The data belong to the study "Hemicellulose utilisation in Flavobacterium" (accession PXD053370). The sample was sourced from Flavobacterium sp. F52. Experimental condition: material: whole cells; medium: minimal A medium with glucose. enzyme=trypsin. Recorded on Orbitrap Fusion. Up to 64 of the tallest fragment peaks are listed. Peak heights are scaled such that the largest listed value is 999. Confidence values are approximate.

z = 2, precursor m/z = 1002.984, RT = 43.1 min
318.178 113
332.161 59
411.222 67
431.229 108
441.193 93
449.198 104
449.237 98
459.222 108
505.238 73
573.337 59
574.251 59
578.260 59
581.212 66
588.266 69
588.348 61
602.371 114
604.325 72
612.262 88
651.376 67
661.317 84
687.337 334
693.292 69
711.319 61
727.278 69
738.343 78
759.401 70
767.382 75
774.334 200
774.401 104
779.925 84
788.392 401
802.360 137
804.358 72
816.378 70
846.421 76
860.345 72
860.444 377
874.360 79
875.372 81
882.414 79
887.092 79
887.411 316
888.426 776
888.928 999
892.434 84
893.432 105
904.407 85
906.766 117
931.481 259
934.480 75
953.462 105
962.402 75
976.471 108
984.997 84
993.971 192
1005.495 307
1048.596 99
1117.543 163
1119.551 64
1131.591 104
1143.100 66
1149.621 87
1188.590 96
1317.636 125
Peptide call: GYDYLDFSLATDGLVAER 0.90
Formula: C90H133N21O31
Theoretical neutral mass: 2003.9476 Da
Intensity explained: 13%
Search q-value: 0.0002
Order not shown by the fragments: G1-L5, D6-F7, S8-L9, D12-R18
Interpreted peaks: 860.444 (y_8), 931.481 (y_9), 993.971 (precursor-18^2+), 1131.591 (y_11), 612.262 (b_5), 874.360 (b_7), 759.401 (y_7)